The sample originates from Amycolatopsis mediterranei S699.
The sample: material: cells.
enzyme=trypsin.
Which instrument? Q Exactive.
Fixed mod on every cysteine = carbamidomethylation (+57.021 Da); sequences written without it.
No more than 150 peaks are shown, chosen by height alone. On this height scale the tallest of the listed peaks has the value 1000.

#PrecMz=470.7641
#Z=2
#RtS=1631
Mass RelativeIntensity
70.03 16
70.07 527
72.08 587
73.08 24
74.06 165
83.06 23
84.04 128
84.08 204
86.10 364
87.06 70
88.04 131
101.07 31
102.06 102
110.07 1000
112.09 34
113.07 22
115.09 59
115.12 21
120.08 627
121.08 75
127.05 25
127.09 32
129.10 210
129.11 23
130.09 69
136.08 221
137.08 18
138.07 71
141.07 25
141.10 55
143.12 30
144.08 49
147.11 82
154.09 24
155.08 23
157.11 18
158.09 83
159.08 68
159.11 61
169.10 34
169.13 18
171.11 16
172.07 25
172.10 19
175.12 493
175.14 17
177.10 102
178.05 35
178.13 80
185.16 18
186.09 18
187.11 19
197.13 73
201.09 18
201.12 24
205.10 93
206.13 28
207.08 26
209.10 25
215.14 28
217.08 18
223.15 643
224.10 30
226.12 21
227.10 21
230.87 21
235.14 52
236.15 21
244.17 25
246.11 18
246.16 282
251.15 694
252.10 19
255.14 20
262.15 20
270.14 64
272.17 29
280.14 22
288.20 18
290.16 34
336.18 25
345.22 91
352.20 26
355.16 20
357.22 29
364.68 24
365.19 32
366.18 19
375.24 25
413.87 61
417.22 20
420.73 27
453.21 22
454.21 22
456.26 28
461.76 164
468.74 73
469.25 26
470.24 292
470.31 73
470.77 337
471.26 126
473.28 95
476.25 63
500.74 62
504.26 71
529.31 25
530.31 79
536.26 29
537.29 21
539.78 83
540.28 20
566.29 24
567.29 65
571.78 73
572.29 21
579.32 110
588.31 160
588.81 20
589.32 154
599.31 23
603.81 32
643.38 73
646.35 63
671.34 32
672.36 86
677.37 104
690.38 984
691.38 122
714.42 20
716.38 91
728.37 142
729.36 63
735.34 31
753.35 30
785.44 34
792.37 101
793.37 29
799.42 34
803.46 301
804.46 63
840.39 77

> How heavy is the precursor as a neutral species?
By the relation M = (m/z − 1.00728) × 2, M is 939.514 Da.

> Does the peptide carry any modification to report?
No, none.

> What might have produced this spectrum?
HLTLTEAR
How sure: near certain
Next best: none

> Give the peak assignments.
110.07 immonium H; 690.38 y6; 251.15 b2; 223.15 a2; 175.12 y1; 86.10 immonium L/I; 470.77 precursor++; 803.46 y7; 246.16 y2; 74.06 immonium T; 461.76 precursor-H2O++; 589.32 y5; 84.04 immonium E-H2O; 691.38 y6 isotope; 102.06 immonium E; 158.09 y1-NH3; 197.13 internal LT-H2O; 804.46 y7 isotope; 476.25 y4; 112.09 immonium R-NH3; 215.14 internal LT; 352.20 b3; 129.11 immonium R; 201.09 internal EA; 157.11 y1-H2O